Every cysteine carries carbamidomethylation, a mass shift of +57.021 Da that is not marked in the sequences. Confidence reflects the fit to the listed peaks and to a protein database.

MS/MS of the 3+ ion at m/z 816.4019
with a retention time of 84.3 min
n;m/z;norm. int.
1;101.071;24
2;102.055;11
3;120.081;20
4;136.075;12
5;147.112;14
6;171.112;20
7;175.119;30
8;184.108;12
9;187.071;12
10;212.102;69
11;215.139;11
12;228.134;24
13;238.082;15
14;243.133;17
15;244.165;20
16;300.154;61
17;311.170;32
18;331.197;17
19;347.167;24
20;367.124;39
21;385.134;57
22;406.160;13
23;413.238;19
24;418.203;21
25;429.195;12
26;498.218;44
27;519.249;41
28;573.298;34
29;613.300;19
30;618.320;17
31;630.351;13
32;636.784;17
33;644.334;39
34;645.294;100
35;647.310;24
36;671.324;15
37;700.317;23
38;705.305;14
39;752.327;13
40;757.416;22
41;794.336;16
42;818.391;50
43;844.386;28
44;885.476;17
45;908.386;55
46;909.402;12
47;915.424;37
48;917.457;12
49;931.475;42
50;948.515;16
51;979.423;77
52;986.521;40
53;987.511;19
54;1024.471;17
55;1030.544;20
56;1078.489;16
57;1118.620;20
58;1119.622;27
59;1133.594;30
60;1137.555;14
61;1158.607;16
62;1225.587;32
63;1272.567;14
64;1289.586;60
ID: LGEIEEFIVQPNVANM[+15.9949]QTAGDR (confidence 0.99)
PTMs: oxidation on M16 | Chemical formula: C104H167N29O37S | Calculated mass: 2446.1798 Da | From protein: Clathrin heavy chain (AXG93_2402s1260, A0A176VTJ1) | Residues: 1197-1218
Peak labels: {"101.071": "Q immonium", "102.055": "E immonium", "120.081": "F immonium", "171.112": "b2", "175.119": "y1", "184.108": "internal PN-CO", "187.071": "internal GE", "212.102": "internal PN", "215.139": "internal EI-CO", "228.134": "internal VQ", "243.133": "internal EI", "300.154": "b3", "311.170": "internal PNV", "347.167": "y3", "406.160": "internal EEF", "413.238": "b4", "418.203": "y4", "429.195": "internal GEIE", "519.249": "y5", "613.300": "y12-CH4SO++", "636.784": "y12-NH3++", "645.294": "y12++", "647.310": "y6", "671.324": "b6", "700.317": "y13-H2O++", "794.336": "y7", "818.391": "b7", "844.386": "y8-CH4SO", "908.386": "y8", "915.424": "y9-CH4SO", "931.475": "b8", "979.423": "y9", "1030.544": "b9", "1078.489": "y10", "1158.607": "b10", "1225.587": "y12-CH4SO", "1272.567": "y12-NH3", "1289.586": "y12"}

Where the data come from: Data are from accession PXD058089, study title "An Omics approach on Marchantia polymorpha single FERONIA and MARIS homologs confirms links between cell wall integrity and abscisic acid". The sample was prepared from Marchantia polymorpha. Experimental condition: run type: fraction series; material: thallus with rhizoids; pooled conditions: Tak-1, Tak-2, Mpfer-1, Mpmri-1; extract: strong cation exchange fractionation; fraction: SCX fraction 5. Protein digestion was performed with trypsin. Mass spectrometer: Q Exactive Plus. Fragmentation method: HCD.